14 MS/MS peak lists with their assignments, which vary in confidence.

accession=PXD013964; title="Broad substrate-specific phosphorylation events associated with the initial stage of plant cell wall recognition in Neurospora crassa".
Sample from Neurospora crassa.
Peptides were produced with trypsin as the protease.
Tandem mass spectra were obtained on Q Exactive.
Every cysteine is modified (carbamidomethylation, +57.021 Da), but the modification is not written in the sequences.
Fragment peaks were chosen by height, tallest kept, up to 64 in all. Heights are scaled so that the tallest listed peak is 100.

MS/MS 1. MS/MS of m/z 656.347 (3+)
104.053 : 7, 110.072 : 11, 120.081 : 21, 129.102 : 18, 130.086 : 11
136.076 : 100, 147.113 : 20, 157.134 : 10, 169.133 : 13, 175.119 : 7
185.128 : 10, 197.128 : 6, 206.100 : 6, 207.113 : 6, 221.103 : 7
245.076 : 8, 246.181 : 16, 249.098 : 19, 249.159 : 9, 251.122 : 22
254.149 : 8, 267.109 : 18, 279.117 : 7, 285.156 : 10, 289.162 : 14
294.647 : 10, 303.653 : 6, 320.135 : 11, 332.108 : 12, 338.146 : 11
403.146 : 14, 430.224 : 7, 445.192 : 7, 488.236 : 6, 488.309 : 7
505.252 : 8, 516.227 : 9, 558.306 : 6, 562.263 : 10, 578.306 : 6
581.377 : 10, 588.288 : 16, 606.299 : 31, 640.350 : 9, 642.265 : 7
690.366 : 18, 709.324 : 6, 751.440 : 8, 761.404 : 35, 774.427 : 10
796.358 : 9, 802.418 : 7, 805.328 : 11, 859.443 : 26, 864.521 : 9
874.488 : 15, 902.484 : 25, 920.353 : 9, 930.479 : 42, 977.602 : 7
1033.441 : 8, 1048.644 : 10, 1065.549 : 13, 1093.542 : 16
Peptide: RGQYTPVGAYLASDEIVK
Match probability: 0.99
Peak labels:
- 129.102: y1-H2O
- 130.086: y1-NH3
- 136.076: Imm-Y
- 147.113: y1
- 157.134: internal LA-CO
- 169.133: internal PV-CO
- 185.128: internal LA
- 197.128: internal PV
- 245.076: internal DE
- 246.181: y2
- 254.149: internal PVG
- 294.647: b5-H2O²⁺
- 303.653: b5²⁺
- 332.108: internal SDE
- 403.146: internal ASDE
- 430.224: b8²⁺
- 445.192: internal SDEI
- 488.309: y4
- 505.252: b4
- 578.306: a5
- 588.288: b5-H2O
- 606.299: b5
- 690.366: y6
- 761.404: y7
- 774.427: a7
- 802.418: b7
- 859.443: b8
- 874.488: y8
- 902.484: a9
- 930.479: b9
- 1065.549: a10
- 1093.542: b10

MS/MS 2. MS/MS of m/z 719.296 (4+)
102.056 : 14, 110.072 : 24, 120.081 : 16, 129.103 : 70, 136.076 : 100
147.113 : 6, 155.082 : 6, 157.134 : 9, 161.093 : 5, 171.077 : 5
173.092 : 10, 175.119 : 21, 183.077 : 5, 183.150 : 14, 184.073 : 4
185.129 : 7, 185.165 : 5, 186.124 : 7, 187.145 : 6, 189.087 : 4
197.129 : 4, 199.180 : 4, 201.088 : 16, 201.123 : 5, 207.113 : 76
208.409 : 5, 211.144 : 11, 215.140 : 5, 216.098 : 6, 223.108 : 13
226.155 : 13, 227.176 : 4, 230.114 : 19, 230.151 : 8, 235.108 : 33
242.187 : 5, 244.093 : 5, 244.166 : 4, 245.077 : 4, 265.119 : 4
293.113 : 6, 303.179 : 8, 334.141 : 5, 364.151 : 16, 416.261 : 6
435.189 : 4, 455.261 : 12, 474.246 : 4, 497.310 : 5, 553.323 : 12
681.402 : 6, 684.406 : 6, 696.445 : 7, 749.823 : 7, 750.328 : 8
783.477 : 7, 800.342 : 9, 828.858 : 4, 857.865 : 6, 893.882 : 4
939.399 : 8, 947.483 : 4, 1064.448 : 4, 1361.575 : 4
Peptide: AYEALTSYYDTHDS[Phospho]DDEHQHLQR
Match probability: 0.95
Peak labels:
- 102.056: Imm-E
- 110.072: Imm-H
- 136.076: Imm-Y
- 157.134: internal AL-CO
- 161.093: internal TS-CO
- 171.077: internal TS-H2O
- 173.092: internal EA-CO
- 175.119: y1
- 183.077: internal EA-H2O
- 185.129: internal AL
- 187.145: internal LT-CO
- 189.087: internal TS
- 197.129: internal LT-H2O
- 201.088: internal EA
- 207.113: a2
- 215.140: internal LT
- 235.108: b2
- 245.077: internal DE
- 265.119: internal YE-CO
- 293.113: internal YE
- 303.179: y2
- 364.151: b3
- 416.261: y3
- 435.189: b4
- 474.246: y7²⁺
- 553.323: y4
- 749.823: y12-H3PO4²⁺
- 750.328: y12-H3PO4²⁺ 13C
- 800.342: b14-H3PO4²⁺
- 857.865: y14-H3PO4²⁺
- 939.399: y15-H3PO4²⁺
- 947.483: y7
- 1064.448: y17-H3PO4²⁺
- 1361.575: y11-H3PO4

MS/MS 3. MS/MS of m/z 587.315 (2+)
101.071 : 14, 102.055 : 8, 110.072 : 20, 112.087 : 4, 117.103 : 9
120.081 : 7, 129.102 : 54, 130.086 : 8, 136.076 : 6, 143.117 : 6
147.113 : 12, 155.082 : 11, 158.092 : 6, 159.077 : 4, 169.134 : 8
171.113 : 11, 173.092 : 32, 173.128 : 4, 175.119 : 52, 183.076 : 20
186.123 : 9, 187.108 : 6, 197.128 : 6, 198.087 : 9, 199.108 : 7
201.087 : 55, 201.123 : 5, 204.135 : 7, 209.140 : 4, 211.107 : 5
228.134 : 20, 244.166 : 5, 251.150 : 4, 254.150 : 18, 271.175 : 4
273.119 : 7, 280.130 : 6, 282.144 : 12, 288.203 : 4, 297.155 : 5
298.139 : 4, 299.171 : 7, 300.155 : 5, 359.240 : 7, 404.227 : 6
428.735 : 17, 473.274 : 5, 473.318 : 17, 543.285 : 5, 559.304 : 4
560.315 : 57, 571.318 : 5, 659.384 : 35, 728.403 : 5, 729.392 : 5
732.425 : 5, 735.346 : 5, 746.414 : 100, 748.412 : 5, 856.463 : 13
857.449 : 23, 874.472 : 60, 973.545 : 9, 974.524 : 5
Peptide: EAVQSVSNAIR
Match probability: 0.99
Peak labels:
- 101.071: Imm-Q
- 102.055: a1
- 112.087: Imm-R-NH3
- 143.117: internal AV-CO
- 158.092: y1-NH3
- 171.113: internal AV
- 173.092: a2
- 175.119: y1
- 183.076: b2-H2O
- 187.108: internal SV
- 201.087: b2
- 228.134: internal VQ
- 271.175: y2-NH3
- 273.119: internal SNA
- 282.144: b3-H2O
- 288.203: y2
- 299.171: internal AVQ
- 300.155: b3
- 359.240: y3
- 428.735: y8-H2O²⁺
- 543.285: y5-NH3
- 560.315: y5
- 659.384: y6
- 728.403: y7-H2O
- 729.392: y7-NH3
- 746.414: y7
- 856.463: y8-H2O
- 857.449: y8-NH3
- 874.472: y8
- 973.545: y9

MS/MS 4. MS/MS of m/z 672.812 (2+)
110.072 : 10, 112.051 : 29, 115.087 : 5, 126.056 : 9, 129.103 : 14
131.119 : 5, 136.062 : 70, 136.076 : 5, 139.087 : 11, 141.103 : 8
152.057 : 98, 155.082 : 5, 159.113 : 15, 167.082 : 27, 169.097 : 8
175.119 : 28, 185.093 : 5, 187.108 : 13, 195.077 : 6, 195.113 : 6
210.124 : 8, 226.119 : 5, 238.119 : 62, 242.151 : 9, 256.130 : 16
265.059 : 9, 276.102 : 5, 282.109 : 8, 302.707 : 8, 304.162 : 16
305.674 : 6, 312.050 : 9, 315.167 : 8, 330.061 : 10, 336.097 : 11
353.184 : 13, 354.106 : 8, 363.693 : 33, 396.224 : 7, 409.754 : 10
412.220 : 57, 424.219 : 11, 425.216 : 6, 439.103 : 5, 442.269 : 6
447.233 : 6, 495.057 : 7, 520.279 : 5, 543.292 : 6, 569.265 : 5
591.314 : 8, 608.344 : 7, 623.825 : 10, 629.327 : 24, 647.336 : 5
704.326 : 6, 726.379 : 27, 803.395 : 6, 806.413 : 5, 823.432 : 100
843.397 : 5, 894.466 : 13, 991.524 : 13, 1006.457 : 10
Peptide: SVS[Phospho]PAPPPVEER
Match probability: 0.95
Peak labels:
- 159.113: a2
- 169.097: b2-H2O
- 175.119: y1
- 187.108: b2
- 195.113: internal PP
- 256.130: b3-H3PO4
- 265.059: internal S[Phospho]P
- 304.162: y2
- 336.097: b3-H2O
- 353.184: b4-H3PO4
- 354.106: b3
- 363.693: y6²⁺
- 412.220: y7²⁺
- 424.219: b5-H3PO4
- 520.279: internal PPPVE
- 623.825: precursor-H3PO4²⁺
- 629.327: y5
- 726.379: y6
- 806.413: y7-NH3
- 823.432: y7
- 894.466: y8
- 991.524: y9

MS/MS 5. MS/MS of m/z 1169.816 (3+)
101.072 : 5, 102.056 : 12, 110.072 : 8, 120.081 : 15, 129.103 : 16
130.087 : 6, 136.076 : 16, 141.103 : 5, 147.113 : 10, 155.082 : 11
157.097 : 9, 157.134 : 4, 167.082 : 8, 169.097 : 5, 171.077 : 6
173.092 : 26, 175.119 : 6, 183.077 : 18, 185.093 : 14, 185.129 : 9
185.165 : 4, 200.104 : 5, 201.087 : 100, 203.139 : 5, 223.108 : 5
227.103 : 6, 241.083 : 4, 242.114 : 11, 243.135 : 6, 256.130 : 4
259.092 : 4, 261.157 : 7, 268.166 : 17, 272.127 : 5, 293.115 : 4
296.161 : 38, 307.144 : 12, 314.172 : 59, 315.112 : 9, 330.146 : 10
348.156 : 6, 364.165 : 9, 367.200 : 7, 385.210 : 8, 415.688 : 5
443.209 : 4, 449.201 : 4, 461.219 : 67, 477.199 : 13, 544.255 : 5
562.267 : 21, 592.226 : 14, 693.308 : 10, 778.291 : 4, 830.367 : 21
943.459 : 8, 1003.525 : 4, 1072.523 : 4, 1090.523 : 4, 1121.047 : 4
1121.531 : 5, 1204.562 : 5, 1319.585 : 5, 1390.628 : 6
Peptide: EALAPS[Phospho]YEDGESTTEEEAQADNFIHMTPGCK
Match probability: 0.35
Next best: EALAPSYEDGES[Phospho]TTEEEAQADNFIHMTPGCK (confidence 0.25); EALAPSYEDGESTT[Phospho]EEEAQADNFIHMTPGCK (confidence 0.15); EALAPSYEDGEST[Phospho]TEEEAQADNFIHMTPGCK (confidence 0.15)
Peak labels (top candidate):
- 101.072: Imm-Q
- 102.056: a1
- 110.072: Imm-H
- 120.081: Imm-F
- 129.103: y1-H2O
- 130.087: y1-NH3
- 136.076: Imm-Y
- 141.103: internal AP-CO
- 147.113: y1
- 155.082: internal PG
- 157.134: internal AL-CO
- 169.097: internal AP
- 173.092: a2
- 183.077: b2-H2O
- 185.129: internal AL
- 200.104: internal AQ
- 201.087: b2
- 241.083: internal EE-H2O
- 256.130: internal TPG
- 259.092: internal EE
- 293.115: internal YE
- 296.161: b3-H2O
- 307.144: y2
- 314.172: b3
- 315.112: internal PGC
- 364.165: y3
- 367.200: b4-H2O
- 385.210: b4
- 415.688: y7²⁺
- 443.209: y4-H2O
- 461.219: y4
- 544.255: y5-H2O
- 562.267: y5
- 693.308: y6
- 830.367: y7
- 943.459: y8
- 1090.523: y9
- 1204.562: y10
- 1319.585: y11
- 1390.628: y12

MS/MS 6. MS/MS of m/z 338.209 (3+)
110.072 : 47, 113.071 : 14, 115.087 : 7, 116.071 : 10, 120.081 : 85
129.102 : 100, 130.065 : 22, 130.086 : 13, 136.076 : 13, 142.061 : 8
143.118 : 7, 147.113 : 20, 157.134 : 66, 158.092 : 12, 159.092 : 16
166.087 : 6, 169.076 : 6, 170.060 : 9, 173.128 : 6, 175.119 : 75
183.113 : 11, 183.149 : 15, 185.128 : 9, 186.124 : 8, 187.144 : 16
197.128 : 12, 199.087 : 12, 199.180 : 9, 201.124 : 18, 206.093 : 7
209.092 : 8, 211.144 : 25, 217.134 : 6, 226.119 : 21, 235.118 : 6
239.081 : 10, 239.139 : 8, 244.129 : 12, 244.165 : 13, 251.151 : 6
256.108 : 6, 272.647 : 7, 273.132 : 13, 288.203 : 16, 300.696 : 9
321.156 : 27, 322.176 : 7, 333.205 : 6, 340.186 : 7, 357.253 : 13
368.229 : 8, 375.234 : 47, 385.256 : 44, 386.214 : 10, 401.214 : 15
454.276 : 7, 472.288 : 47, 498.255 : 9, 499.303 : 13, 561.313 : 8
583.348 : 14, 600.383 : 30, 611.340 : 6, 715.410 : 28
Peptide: ALLDKSPLR
Match probability: 0.99
Peak labels:
- 157.134: a2
- 158.092: y1-NH3
- 175.119: y1
- 185.128: b2
- 288.203: y2
- 300.696: y5²⁺
- 368.229: y3-NH3
- 385.256: y3
- 454.276: y4-H2O
- 472.288: y4
- 600.383: y5
- 611.340: b6-NH3
- 715.410: y6

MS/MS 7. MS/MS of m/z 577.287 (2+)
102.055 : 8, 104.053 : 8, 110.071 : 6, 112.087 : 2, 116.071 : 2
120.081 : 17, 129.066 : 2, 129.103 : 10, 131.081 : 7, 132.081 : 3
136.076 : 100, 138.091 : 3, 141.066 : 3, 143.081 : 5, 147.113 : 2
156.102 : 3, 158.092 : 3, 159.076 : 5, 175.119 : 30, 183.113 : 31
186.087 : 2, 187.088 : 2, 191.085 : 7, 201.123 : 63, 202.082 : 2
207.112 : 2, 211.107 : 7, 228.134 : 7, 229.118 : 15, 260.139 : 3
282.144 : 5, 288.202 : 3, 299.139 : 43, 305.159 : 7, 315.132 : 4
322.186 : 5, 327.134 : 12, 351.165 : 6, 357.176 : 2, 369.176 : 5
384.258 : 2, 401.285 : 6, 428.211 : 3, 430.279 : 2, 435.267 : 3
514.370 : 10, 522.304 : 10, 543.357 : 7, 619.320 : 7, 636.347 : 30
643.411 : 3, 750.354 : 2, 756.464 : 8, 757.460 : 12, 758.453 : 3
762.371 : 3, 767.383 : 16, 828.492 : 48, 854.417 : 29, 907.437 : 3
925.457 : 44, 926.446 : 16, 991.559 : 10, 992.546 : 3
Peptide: EVASMNSLFR
Match probability: 0.99
Peak labels:
- 102.055: a1
- 104.053: Imm-M
- 112.087: Imm-R-NH3
- 120.081: Imm-F
- 131.081: internal AS-CO
- 141.066: internal AS-H2O
- 158.092: y1-NH3
- 159.076: internal AS
- 175.119: y1
- 201.123: a2
- 202.082: internal NS
- 211.107: b2-H2O
- 229.118: b2
- 282.144: b3-H2O
- 305.159: y2-NH3
- 322.186: y2
- 369.176: b4-H2O
- 435.267: y3
- 522.304: y4
- 619.320: y5-NH3
- 636.347: y5
- 750.354: y6-NH3
- 767.383: y6
- 854.417: y7
- 907.437: y8-H2O
- 925.457: y8

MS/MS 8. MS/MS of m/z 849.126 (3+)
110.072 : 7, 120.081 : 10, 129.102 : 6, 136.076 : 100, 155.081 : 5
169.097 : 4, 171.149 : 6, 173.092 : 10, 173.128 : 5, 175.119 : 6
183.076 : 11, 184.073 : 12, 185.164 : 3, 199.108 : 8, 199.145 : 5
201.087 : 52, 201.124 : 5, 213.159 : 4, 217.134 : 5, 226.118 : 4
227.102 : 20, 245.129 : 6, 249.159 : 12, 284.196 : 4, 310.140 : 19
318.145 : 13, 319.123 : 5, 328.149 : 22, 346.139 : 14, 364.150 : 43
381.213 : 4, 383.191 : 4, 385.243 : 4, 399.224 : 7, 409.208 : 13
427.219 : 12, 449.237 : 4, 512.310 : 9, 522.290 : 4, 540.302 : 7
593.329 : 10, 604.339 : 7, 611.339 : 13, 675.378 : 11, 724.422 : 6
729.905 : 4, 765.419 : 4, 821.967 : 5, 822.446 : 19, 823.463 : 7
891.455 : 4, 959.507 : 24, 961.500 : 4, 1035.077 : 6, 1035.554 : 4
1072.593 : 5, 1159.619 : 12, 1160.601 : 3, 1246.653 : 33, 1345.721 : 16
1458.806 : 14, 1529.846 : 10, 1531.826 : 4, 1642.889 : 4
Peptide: EAYIPETVLALVSSLHFAGATLSR
Match probability: 0.99
Peak labels:
- 110.072: Imm-H
- 120.081: Imm-F
- 136.076: Imm-Y
- 173.092: a2
- 173.128: internal TV-CO
- 175.119: y1
- 183.076: b2-H2O
- 185.164: internal VL-CO
- 199.108: internal PE-CO
- 201.087: b2
- 201.124: internal TV
- 213.159: internal VL
- 227.102: internal PE
- 284.196: internal VLA
- 310.140: internal PET-H2O
- 328.149: internal PET
- 346.139: b3-H2O
- 364.150: b3
- 385.243: internal TVLA
- 427.219: internal PETV
- 540.302: internal PETVL
- 604.339: y6
- 611.339: internal PETVLA
- 675.378: y7
- 729.905: y14²⁺
- 765.419: y15²⁺
- 821.967: y16²⁺
- 822.446: y8
- 959.507: y9
- 1035.077: y20²⁺
- 1035.554: b20²⁺
- 1072.593: y10
- 1159.619: y11
- 1246.653: y12
- 1345.721: y13
- 1458.806: y14
- 1529.846: y15

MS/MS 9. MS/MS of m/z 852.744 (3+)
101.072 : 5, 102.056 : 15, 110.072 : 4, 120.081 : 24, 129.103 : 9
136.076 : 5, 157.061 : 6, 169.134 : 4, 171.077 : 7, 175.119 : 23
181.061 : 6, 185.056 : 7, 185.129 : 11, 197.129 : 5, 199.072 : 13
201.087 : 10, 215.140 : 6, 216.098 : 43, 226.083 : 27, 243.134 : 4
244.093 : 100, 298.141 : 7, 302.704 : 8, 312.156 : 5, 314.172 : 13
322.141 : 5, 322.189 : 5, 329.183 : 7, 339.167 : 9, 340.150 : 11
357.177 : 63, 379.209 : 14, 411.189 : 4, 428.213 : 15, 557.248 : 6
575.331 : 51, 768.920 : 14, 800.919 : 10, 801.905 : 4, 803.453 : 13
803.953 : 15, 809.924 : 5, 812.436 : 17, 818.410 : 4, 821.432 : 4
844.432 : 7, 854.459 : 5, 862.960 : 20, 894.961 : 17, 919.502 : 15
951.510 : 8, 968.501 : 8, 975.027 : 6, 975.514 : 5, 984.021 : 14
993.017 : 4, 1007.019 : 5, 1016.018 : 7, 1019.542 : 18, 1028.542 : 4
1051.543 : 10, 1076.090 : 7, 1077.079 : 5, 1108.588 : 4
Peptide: NELAELTSPTLTRPGSM[Oxidation]S[Phospho]PVGFR
Match probability: 0.45
Next best: NELAELTS[Phospho]PTLTRPGSM[Oxidation]SPVGFR (confidence 0.35); NELAELTSPTLTRPGS[Phospho]M[Oxidation]SPVGFR (confidence 0.10)
Peak labels (top candidate):
- 102.056: Imm-E
- 120.081: Imm-F
- 169.134: internal PV-CO
- 175.119: y1
- 185.129: internal LA
- 197.129: internal PV
- 201.087: internal AE
- 215.140: internal LT
- 216.098: a2
- 226.083: b2-H2O
- 243.134: internal EL
- 244.093: b2
- 314.172: internal ELA
- 322.189: y2
- 329.183: a3
- 339.167: b3-H2O
- 340.150: b3-NH3
- 357.177: b3
- 379.209: y3
- 411.189: b4-NH3
- 428.213: b4
- 575.331: y5
- 800.919: y15-H3PO4²⁺
- 844.432: y16-H3PO4²⁺
- 894.961: y17-H3PO4²⁺
- 1016.018: y19-H3PO4²⁺
- 1051.543: y20-H3PO4²⁺

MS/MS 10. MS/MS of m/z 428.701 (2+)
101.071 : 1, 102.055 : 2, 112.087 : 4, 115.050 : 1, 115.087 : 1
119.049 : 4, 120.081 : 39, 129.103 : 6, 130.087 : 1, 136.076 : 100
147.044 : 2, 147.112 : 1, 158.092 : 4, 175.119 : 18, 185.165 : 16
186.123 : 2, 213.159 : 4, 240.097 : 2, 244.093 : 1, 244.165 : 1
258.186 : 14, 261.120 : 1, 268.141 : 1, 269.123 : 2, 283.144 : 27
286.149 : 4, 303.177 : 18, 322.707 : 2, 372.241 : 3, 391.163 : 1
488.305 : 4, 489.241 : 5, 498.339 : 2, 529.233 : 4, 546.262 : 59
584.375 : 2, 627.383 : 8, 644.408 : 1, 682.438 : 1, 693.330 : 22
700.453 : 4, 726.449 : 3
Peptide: YFGGEQR
Match probability: 0.99
Peak labels:
- 101.071: Imm-Q
- 102.055: Imm-E
- 112.087: Imm-R-NH3
- 115.050: internal GG
- 120.081: Imm-F
- 136.076: Imm-Y
- 158.092: y1-NH3
- 175.119: y1
- 244.093: internal GGE
- 283.144: a2
- 286.149: y2-NH3
- 303.177: y2
- 391.163: internal FGGE
- 489.241: y4
- 529.233: y5-NH3
- 546.262: y5
- 693.330: y6

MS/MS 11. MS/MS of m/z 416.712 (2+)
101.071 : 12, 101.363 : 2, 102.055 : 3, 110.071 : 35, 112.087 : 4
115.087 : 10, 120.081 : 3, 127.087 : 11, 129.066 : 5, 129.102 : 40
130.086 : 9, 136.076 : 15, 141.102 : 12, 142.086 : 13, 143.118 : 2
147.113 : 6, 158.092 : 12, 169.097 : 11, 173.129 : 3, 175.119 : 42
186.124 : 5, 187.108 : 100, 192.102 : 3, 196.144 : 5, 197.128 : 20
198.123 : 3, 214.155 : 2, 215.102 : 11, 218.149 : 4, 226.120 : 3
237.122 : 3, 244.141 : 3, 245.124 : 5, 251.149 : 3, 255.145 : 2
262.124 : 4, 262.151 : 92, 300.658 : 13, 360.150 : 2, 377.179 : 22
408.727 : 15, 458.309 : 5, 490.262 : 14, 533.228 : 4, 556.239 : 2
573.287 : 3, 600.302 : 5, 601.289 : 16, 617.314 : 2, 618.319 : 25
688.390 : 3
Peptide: DVQIDSR
Match probability: 0.50
Next best: DVQLDSR (confidence 0.50)
Peak labels (top candidate):
- 101.071: Imm-Q
- 112.087: Imm-R-NH3
- 158.092: y1-NH3
- 175.119: y1
- 187.108: a2
- 215.102: b2
- 237.122: y4-NH3²⁺
- 244.141: y2-H2O
- 245.124: y2-NH3
- 262.151: y2
- 300.658: y5-H2O²⁺
- 360.150: y3-NH3
- 377.179: y3
- 490.262: y4
- 601.289: y5-NH3
- 618.319: y5

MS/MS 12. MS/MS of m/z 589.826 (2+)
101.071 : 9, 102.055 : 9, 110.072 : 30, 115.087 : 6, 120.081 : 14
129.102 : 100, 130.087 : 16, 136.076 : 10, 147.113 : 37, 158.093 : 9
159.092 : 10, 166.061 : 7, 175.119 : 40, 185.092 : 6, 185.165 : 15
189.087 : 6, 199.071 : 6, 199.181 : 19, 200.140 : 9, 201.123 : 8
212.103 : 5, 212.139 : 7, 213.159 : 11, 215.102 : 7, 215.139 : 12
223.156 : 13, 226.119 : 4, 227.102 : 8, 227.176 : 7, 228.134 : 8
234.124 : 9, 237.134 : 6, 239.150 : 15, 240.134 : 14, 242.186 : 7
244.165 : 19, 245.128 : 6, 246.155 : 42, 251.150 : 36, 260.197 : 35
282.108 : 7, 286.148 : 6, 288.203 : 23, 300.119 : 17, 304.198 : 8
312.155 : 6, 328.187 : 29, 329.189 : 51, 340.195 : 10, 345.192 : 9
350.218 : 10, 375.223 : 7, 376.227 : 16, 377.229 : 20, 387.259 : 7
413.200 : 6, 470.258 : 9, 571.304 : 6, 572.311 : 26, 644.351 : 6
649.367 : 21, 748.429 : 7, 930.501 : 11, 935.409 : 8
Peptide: DTTLVPNKYK
Match probability: 0.90
Peak labels:
- 129.102: y1-H2O
- 130.087: y1-NH3
- 136.076: Imm-Y
- 147.113: y1
- 189.087: a2
- 199.071: b2-H2O
- 300.119: b3-H2O
- 413.200: b4-H2O
- 649.367: y5
- 748.429: y6

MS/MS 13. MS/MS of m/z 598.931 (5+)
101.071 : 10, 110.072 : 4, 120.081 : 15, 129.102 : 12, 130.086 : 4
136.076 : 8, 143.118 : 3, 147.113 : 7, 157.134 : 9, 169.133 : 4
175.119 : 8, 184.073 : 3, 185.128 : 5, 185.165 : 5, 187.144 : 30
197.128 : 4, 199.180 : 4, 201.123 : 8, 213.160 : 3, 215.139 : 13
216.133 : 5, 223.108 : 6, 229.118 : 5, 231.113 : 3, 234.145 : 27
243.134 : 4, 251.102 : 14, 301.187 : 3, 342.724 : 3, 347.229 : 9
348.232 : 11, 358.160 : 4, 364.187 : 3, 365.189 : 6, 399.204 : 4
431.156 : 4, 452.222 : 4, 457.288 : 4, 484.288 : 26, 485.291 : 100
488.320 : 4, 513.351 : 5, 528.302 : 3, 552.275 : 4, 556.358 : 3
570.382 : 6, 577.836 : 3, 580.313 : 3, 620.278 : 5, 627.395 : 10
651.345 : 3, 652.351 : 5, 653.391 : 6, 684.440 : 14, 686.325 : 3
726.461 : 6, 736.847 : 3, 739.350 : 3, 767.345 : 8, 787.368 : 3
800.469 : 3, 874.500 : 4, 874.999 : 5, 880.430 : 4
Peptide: ALLAHFLGKEEADSLQIVSNQVAVRPGK
Match probability: 0.90
Peak labels:
- 101.071: Imm-Q
- 110.072: Imm-H
- 120.081: Imm-F
- 129.102: y1-H2O
- 130.086: y1-NH3
- 147.113: y1
- 157.134: a2
- 185.128: b2
- 301.187: y3
- 457.288: y4
- 528.302: y10²⁺
- 556.358: y5
- 577.836: y11²⁺
- 627.395: y6
- 726.461: y7

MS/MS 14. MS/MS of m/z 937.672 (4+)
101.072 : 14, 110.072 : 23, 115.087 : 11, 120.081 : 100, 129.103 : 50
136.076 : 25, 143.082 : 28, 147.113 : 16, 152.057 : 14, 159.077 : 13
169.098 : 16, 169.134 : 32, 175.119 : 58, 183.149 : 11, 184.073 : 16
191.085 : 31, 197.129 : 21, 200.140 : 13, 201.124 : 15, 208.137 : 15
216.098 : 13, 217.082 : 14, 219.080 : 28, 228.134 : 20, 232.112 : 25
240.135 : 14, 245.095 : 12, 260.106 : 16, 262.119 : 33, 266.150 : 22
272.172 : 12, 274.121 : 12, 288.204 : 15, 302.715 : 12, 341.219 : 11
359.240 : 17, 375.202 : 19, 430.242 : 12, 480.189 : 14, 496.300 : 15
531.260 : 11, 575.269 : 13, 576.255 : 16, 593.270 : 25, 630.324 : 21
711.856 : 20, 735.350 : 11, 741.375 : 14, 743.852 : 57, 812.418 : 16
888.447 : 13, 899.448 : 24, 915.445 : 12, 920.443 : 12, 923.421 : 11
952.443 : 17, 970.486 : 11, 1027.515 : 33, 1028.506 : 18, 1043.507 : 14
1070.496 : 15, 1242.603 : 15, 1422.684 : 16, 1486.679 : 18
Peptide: SMFNLLCVSETAQS[Phospho]PVTGASTPM[Oxidation]SQGASANMHALR
Match probability: 0.60
Next best: SMFNLLCVS[Phospho]ETAQSPVTGASTPM[Oxidation]SQGASANMHALR (confidence 0.20); SMFNLLCVSET[Phospho]AQSPVTGASTPM[Oxidation]SQGASANMHALR (confidence 0.10)
Peak labels (top candidate):
- 101.072: Imm-Q
- 110.072: Imm-H
- 120.081: Imm-F
- 159.077: internal TG
- 169.134: internal PV-CO
- 175.119: y1
- 191.085: a2
- 197.129: internal PV
- 200.140: internal NL-CO
- 201.124: internal VT
- 216.098: internal SQ
- 217.082: internal SE
- 219.080: b2
- 228.134: internal NL
- 232.112: internal CV-CO
- 245.095: internal PM[Oxidation]
- 260.106: internal CV
- 262.119: internal FN
- 274.121: internal LC
- 288.204: y2
- 341.219: internal NLL
- 359.240: y3
- 375.202: internal FNL
- 480.189: b4
- 496.300: y4
- 575.269: b5-H2O
- 576.255: b5-NH3
- 593.270: b5
- 741.375: y6
- 743.852: y14²⁺
- 812.418: y7
- 899.448: y8
- 920.443: y19-CH4SO²⁺
- 952.443: y19²⁺
- 970.486: y9
- 1027.515: y10
- 1242.603: y12
- 1422.684: y14-CH4SO
- 1486.679: y14